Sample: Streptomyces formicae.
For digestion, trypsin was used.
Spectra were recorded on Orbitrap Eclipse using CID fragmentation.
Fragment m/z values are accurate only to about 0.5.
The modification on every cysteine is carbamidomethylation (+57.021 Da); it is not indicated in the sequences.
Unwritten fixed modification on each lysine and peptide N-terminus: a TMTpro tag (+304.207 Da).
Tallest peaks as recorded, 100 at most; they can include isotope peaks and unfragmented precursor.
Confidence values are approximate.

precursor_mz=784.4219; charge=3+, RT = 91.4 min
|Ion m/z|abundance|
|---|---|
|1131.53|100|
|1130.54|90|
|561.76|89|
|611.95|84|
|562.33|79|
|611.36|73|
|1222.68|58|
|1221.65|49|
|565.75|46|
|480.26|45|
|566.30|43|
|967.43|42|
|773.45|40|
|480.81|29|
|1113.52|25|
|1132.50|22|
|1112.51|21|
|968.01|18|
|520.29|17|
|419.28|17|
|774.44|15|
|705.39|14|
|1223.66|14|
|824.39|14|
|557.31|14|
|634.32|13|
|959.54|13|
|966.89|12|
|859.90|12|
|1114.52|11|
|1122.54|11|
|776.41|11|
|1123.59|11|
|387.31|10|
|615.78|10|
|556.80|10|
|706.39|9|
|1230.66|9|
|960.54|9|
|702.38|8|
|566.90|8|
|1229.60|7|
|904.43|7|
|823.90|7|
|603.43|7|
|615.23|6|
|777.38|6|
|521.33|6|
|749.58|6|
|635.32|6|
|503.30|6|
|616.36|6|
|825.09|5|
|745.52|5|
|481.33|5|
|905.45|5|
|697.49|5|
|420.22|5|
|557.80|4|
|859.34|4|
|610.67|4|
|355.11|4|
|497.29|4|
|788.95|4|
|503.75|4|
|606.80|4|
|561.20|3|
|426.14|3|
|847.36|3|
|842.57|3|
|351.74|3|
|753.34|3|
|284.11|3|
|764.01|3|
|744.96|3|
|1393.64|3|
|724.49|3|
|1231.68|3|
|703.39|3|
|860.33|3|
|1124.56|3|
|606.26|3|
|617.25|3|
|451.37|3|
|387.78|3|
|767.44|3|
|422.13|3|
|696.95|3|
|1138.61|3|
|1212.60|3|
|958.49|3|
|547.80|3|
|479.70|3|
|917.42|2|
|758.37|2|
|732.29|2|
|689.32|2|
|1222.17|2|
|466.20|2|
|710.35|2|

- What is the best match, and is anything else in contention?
  GGAIVAWYVPEGAAANTPFR
Confidence: 99%
Other possibilities: none found

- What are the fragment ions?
  1130.54 is y11 | 1221.65 is b9 | 565.75 is y11 2+ | 480.26 is b7 2+ | 773.45 is b6 | 1113.52 is y11-NH3 | 1112.51 is y11-H2O | 520.29 is y4 | 419.28 is y3 or b2 | 774.44 is b6 isotope | 705.39 is y6 | 824.39 is b14 2+ | 634.32 is y5 | 959.54 is b7 | 966.89 is y18 2+ or b17 2+ | 859.90 is b15 2+ | 1114.52 is y11-NH3 isotope | 1122.54 is b8 | 776.41 is y7 | 387.31 is b6 2+ | 615.78 is y12 2+ | 556.80 is y11-H2O 2+ | 960.54 is b7 isotope | 702.38 is b5 | 1229.60 is y12 | 904.43 is y9 | 603.43 is b4 | 777.38 is y7 isotope | 521.33 is y4 isotope | 635.32 is y5 isotope | 503.30 is y4-NH3 | 745.52 is a6 | 847.36 is y8 | 724.49 is b11 2+ | 703.39 is b5 isotope | 696.95 is y13 2+ | 758.37 is y7-H2O

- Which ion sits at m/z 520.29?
  Peak at m/z 520.29, assigned y4: the last 4 residues (TPFR), charge 1+.

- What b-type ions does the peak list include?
  b4, b5, b6, b7, b8, b9, b11, b14 and b15.